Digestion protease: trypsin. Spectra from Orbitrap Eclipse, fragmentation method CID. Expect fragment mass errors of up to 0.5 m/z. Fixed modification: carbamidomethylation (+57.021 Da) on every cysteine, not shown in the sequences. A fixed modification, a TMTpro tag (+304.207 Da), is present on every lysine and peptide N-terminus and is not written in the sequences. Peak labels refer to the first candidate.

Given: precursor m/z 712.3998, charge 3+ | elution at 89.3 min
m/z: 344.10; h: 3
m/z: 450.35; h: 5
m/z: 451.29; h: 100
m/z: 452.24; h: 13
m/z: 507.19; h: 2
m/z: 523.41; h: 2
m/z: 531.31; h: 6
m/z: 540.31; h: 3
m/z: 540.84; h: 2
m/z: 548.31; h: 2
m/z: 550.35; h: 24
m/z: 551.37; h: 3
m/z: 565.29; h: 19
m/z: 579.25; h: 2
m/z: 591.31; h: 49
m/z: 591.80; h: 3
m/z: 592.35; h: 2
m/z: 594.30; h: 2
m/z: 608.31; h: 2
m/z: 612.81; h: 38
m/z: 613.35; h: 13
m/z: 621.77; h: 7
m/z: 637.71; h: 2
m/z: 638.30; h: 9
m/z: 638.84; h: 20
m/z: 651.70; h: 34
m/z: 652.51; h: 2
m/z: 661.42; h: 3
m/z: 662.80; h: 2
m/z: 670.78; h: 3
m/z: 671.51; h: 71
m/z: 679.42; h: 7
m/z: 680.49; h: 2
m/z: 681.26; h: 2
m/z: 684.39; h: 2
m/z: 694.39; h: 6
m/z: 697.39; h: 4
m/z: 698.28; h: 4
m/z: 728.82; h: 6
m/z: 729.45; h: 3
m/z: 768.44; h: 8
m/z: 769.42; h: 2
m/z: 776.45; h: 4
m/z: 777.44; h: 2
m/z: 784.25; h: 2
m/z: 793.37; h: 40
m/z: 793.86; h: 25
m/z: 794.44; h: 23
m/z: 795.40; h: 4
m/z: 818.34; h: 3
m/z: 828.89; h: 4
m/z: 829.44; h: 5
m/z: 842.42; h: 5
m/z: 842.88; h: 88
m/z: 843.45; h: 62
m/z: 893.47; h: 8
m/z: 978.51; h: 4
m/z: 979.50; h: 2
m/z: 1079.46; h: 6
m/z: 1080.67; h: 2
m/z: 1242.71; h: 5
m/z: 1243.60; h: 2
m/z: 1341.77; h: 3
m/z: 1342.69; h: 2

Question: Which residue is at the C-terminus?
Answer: Lysine [K].

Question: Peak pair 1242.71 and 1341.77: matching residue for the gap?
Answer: Gap 99.06: valine (V), residue mass 99.07.

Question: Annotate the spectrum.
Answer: y1+ at 451.29, b8-H2O++ at 531.31, b8++ at 540.31, y2+ at 550.35, y2+ isotope at 551.37, b3+ at 594.30, b9-H2O++ at 612.81, b9++ at 621.77, y3-H2O+ at 661.42, b10++ at 671.51, y3+ at 679.42, y3+ isotope at 680.49, y9++ at 684.39, b11++ at 728.82, b5+ at 768.44, b5+ isotope at 769.42, y4-H2O+ at 776.45, b12++ at 793.37, y4+ at 794.44, y4+ isotope at 795.40, y13++ at 842.42, y5+ at 893.47, b7+ at 978.51, b7+ isotope at 979.50, b8+ at 1079.46, b9+ at 1242.71, b9+ isotope at 1243.60, b10+ at 1341.77, b10+ isotope at 1342.69

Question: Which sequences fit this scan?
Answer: FAASSPLTYVDEVK [very strong, 99%]

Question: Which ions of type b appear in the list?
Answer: b3, b5, b7, b8, b9, b10, b11 and b12.

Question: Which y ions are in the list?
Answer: y1, y2, y3, y4, y5, y9 and y13.

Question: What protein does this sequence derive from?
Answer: Putative peptidase (KY5_4292c, A0A291QBY5), residues 534 to 547.

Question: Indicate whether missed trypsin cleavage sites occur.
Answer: No missed cleavages.